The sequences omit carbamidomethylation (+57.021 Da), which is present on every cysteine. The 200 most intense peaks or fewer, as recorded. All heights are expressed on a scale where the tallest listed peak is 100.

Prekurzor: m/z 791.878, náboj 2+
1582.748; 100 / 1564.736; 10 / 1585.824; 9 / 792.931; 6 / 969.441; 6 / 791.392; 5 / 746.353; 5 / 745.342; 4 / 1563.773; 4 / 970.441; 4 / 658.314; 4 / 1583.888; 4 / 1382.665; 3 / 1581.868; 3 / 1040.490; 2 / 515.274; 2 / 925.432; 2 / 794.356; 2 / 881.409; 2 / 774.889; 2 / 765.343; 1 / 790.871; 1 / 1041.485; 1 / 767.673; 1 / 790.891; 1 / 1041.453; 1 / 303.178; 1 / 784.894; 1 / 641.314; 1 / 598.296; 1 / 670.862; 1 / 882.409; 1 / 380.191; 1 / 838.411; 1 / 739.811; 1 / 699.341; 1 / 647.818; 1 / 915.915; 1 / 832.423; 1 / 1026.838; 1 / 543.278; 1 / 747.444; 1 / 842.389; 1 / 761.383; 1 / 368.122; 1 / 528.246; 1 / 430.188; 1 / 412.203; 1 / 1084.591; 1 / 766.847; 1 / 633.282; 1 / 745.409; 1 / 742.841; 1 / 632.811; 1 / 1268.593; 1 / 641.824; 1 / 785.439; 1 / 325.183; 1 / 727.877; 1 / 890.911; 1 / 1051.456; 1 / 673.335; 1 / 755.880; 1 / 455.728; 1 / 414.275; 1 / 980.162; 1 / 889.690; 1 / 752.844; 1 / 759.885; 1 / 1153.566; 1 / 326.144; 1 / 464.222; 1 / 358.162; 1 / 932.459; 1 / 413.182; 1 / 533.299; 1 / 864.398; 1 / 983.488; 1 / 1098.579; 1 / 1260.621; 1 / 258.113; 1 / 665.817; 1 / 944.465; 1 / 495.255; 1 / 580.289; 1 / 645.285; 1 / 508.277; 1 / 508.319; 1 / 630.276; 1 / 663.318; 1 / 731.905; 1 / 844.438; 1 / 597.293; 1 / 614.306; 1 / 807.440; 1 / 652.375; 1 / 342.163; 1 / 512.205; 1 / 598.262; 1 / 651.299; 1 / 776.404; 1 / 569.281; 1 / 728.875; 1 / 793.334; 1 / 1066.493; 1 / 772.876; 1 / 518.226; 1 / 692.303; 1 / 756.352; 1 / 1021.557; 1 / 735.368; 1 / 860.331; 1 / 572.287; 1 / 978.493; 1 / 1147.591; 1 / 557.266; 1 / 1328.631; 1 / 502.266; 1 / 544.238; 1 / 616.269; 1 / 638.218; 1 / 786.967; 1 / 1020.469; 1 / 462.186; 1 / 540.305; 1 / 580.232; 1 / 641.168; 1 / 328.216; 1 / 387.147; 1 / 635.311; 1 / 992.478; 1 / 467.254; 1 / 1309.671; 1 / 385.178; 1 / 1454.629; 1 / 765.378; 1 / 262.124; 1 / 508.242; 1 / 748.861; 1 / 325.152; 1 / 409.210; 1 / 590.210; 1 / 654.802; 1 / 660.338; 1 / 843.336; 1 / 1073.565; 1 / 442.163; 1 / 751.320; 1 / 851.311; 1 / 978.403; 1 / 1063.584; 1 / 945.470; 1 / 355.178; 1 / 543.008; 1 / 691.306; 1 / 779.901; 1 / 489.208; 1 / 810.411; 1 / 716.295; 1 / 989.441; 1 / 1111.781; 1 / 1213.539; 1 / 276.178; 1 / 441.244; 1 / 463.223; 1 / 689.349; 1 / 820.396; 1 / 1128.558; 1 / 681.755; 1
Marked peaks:
303.18	y2+
658.31	y5+
745.34	y6+
969.44	y8+
1040.49	y9+
1153.57	y10+
641.31	y11++
1382.67	y12+
756.35	y13++
430.19	b4+
543.28	b5+
614.31	b6+
838.41	b8+
925.43	b9+
463.22	b9++
544.24	y4-NH3+
864.40	y7-H2O+
632.81	y11-NH3++
597.29	b6-NH3+
820.40	b8-H2O+
810.41	a8+
1582.75	p+
970.44	y8+ M+1
1041.49	y9+ M+1
Best hit: AETQLASHSPEEQR
Chance of being right: 90%
PTMs: none
Matched intensity: 48%
Protein: LIM domain only 7 (Lmo7, A0AAQ4VMW3)
Termini: one end was not made by the enzyme
Residues the ladder does not order: S7-H8, P10-E12, Q13-R14

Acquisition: The sample comes from Mus musculus. Proteins interacting with YBX1 were immunoprecipitated from total lysate of mouse bone marrow myeloma cells using a YBX1 antibody and identified by mass spectrometry. Sample conditions: material: bone marrow myeloma cells; treatment: immunoprecipitation with anti-YBX1 antibody; extract: YBX1 immunoprecipitate, in-gel trypsin digest. Digested with trypsin. Measured on Q Exactive HF (CID).